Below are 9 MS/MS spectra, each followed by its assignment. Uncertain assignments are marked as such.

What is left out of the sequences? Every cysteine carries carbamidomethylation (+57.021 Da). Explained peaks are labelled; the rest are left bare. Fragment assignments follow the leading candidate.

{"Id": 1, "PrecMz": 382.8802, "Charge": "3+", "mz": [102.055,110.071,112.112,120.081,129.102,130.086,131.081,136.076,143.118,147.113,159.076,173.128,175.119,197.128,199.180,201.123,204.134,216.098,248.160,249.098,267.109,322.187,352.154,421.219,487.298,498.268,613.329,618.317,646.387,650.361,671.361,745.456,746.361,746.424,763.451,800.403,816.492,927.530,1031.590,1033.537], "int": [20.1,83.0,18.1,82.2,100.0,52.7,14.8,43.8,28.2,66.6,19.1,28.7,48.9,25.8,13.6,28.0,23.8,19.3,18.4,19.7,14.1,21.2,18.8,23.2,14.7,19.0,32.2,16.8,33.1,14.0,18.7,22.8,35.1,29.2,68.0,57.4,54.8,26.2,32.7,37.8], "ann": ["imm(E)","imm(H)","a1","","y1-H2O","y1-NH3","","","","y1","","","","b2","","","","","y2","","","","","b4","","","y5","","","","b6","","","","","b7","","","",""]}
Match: (+26)-LGSHIHEVTK
Estimated confidence: 85%
Runners-up: nothing close
Modifications: an acetaldehyde adduct on the N-terminus; Calculated mass: 1145.6193 Da; Bond coverage: 7 of 9; Order taken from the database: L1-G2, S3-H4

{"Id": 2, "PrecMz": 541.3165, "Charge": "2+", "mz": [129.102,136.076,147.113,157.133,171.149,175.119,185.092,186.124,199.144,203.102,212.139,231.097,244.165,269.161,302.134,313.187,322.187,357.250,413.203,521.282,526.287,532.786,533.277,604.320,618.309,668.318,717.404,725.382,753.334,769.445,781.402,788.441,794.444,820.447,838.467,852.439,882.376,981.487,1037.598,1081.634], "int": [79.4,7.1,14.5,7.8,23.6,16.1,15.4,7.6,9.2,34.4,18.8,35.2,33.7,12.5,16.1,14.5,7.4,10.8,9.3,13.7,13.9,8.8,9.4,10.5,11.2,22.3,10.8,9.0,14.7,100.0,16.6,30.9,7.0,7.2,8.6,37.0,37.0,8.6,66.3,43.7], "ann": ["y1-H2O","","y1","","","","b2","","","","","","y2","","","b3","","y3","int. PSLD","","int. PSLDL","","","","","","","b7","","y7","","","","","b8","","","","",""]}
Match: (+26)-TGKPSLDLPK
Estimated confidence: 75%
Runners-up: nothing close

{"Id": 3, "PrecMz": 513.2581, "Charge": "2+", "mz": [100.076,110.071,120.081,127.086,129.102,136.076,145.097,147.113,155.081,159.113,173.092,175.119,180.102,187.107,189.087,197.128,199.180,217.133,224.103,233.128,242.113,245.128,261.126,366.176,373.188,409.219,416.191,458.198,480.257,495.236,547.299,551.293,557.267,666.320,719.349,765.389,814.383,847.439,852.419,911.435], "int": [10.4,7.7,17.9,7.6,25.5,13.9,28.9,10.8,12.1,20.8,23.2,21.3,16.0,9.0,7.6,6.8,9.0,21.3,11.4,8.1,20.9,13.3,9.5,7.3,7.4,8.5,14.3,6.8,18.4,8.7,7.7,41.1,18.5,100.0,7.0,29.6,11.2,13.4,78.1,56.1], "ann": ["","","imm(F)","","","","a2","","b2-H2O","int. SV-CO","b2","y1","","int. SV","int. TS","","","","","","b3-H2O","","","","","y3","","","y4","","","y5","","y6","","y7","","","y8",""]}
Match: ATSVDAAFSR selected as M+1
Estimated confidence: 99%
Runners-up: nothing close
Modifications: none; Calculated mass: 1023.4985 Da; Bond coverage: 7 of 9; Order taken from the database: A1-T2, F8-S9

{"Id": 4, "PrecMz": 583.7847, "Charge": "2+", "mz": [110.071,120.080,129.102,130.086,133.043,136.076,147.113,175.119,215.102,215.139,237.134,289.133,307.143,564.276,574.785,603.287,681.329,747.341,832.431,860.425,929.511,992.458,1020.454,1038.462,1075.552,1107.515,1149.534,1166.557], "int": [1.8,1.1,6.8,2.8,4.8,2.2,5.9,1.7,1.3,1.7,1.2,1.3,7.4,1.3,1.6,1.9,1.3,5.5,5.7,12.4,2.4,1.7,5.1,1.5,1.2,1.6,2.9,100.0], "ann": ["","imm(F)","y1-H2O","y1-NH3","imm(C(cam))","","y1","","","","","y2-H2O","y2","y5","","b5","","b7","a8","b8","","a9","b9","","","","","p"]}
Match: (+26)-RGFSESGLCK
Estimated confidence: 30%
Runners-up: nothing close

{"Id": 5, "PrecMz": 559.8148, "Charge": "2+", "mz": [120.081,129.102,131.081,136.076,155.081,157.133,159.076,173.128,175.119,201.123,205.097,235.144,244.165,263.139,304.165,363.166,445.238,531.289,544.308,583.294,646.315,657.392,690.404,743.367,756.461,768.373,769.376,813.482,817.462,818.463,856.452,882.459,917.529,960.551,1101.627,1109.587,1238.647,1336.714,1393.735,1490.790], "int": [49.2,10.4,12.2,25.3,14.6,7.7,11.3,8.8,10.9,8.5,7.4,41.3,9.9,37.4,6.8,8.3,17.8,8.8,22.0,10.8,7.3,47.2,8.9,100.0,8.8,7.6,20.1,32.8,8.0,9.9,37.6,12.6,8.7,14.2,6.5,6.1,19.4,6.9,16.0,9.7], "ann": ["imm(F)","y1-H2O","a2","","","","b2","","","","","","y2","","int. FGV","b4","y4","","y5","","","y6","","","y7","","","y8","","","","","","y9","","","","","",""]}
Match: SAFGVIVSNPK
Estimated confidence: 99%
Runners-up: nothing close
Modifications: none; Calculated mass: 1117.6132 Da; Bond coverage: 7 of 10; Order taken from the database: S1-A2, S8-N9, P10-K11

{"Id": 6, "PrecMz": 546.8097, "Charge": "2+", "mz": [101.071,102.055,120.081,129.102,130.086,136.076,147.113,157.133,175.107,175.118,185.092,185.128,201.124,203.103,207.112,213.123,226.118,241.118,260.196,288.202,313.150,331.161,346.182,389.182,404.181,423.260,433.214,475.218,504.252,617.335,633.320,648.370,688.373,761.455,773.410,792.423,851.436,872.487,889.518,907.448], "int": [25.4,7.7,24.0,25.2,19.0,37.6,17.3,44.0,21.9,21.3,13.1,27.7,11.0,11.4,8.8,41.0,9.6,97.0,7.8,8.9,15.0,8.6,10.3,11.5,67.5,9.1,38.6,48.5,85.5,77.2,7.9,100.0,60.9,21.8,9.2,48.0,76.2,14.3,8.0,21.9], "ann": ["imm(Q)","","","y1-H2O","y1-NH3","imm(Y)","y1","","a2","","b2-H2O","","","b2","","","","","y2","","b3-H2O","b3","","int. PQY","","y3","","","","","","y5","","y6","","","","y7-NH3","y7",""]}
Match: TTQIPQYLK selected as M+1
Estimated confidence: 99%
Runners-up: nothing close
Modifications: none; Calculated mass: 1090.6023 Da; Bond coverage: 6 of 8; Order taken from the database: P5-Q6

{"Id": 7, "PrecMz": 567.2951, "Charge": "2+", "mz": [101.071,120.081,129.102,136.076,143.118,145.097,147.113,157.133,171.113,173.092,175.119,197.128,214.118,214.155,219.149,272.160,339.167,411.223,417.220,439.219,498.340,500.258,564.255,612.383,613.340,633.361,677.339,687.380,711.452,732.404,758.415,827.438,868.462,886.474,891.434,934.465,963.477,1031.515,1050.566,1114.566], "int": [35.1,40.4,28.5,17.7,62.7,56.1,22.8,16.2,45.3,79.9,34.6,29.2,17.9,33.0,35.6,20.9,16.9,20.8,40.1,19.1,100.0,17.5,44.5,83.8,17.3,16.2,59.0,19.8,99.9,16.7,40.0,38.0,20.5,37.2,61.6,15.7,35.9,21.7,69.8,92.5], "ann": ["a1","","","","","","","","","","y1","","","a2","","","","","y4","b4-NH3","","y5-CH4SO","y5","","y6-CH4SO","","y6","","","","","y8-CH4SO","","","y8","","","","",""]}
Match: QLDVLM(ox)GANR selected as M+1
Estimated confidence: 99%
Runners-up: nothing close
Modifications: oxidation on M6; Calculated mass: 1131.5706 Da; Bond coverage: 5 of 9; Order taken from the database: Q1-L2, D3-V4, G7-N9

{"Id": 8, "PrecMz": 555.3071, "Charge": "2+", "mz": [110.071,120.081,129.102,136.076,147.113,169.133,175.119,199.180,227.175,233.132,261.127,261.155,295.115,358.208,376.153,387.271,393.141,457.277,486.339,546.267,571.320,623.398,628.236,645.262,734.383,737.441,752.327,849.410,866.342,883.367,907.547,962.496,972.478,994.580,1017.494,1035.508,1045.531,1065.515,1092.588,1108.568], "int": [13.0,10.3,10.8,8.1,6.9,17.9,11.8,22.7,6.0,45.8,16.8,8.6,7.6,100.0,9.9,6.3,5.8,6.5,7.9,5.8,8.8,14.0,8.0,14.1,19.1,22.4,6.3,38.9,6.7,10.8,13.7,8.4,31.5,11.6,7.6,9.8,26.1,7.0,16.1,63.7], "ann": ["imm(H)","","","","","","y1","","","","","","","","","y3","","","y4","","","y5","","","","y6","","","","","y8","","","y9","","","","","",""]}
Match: DSGLNHVVIR
Estimated confidence: 40%
Runners-up: nothing close

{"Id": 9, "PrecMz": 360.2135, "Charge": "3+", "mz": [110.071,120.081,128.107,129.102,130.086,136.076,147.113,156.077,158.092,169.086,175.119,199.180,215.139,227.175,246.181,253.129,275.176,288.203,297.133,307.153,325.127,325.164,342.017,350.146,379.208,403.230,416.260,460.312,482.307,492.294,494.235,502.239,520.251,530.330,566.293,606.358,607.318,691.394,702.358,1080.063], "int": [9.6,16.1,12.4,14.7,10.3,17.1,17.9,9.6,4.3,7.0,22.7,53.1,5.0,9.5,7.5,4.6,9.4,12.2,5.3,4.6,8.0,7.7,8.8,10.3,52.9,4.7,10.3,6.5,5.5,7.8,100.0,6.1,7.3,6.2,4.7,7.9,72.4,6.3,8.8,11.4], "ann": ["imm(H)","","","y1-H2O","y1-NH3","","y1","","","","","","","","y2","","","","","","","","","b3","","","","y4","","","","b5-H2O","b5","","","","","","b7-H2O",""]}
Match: (+26)-EGHLGVTLVK
Estimated confidence: 35%
Runners-up: nothing close

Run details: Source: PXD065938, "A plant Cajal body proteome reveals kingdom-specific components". The sample was taken from Nicotiana benthamiana. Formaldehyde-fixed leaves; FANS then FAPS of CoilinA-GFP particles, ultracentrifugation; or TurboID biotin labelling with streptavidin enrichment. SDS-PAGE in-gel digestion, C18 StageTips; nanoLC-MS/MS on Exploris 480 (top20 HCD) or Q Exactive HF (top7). Proteins were subjected to digestion with trypsin. Multiply charged fragments may be listed at their singly charged m/z, since the data were charge-deconvoluted.